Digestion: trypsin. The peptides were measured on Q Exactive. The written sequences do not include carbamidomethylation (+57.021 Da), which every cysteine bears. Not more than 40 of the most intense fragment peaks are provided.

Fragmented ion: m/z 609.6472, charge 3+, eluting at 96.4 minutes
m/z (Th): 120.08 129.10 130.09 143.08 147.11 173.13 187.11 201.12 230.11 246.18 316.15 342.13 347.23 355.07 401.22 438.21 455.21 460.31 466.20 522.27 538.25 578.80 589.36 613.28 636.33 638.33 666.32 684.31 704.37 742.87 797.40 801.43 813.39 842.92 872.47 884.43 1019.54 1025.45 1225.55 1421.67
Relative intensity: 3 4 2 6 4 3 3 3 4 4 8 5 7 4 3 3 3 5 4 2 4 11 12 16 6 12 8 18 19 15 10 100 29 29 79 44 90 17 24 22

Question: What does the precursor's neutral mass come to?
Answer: In daltons, 1825.920, from (m/z − 1.00728) × 3.

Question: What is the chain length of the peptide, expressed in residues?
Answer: Its length is 16 residues.

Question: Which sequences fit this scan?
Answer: (carb)-VSLDVNHFAPDELTVK (0.85)

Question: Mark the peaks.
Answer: imm F = 120.08 | y1-H2O = 129.10 | y1-NH3 = 130.09 | b1 = 143.08 | y1 = 147.11 | int. SL-CO = 173.13 | int. SL = 201.12 | b2 = 230.11 | y2 = 246.18 | int. SLD = 316.15 | int. PDE = 342.13 | y3 = 347.23 | y7++ = 401.22 | int. PDEL = 455.21 | y4 = 460.31 | int. DVNH = 466.20 | y10++ = 578.80 | y5 = 589.36 | b12++ = 684.31 | y13++ = 742.87 | y7 = 801.43 | y15++ = 842.92 | y8 = 872.47 | y9 = 1019.54

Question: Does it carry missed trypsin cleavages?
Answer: No site was missed.

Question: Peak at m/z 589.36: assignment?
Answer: Ion y5 is the peak at m/z 589.36: the last 5 residues (ELTVK), charge 1+.

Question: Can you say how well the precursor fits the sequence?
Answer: Calc. m/z 609.6476, error -0.7 ppm.

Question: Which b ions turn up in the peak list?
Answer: b1, b2 and b12.